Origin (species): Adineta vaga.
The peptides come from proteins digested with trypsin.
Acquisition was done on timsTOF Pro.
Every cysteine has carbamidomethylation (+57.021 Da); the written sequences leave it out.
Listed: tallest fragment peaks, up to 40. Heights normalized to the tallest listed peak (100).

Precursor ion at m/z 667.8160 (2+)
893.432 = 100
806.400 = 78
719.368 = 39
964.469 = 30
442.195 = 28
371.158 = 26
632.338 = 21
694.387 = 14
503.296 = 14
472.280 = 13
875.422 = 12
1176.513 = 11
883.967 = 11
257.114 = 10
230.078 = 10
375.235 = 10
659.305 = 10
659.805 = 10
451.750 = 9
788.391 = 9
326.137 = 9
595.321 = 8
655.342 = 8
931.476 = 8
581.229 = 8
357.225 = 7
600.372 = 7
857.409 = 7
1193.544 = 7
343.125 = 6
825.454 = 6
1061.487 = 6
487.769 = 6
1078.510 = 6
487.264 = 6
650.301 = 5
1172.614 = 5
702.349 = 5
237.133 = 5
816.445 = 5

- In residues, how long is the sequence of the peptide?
  12 residues in total.

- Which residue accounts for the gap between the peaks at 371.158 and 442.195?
  For a gap of 71.037, the match is alanine (A), with residue mass 71.037.

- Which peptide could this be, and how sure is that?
  (+42.01)-VDNASSSEQTVR
P(correct): 0.99

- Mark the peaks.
  * 230.078 = int DN
* 257.114 = b2+
* 357.225 = y3-H2O+
* 371.158 = b3+
* 375.235 = y3+
* 442.195 = b4+
* 503.296 = y4+
* 632.338 = y5+
* 659.305 = parent-NH3++
* 659.805 = parent-NH3++ 13C
* 702.349 = y6-NH3+
* 719.368 = y6+
* 788.391 = y7-H2O+
* 806.400 = y7+
* 875.422 = y8-H2O+
* 893.432 = y8+
* 964.469 = y9+
* 1061.487 = y10-NH3+
* 1078.510 = y10+
* 1176.513 = y11-NH3+
* 1193.544 = y11+

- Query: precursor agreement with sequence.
  The calculated m/z comes out at 667.8128, for an error of +4.8 ppm.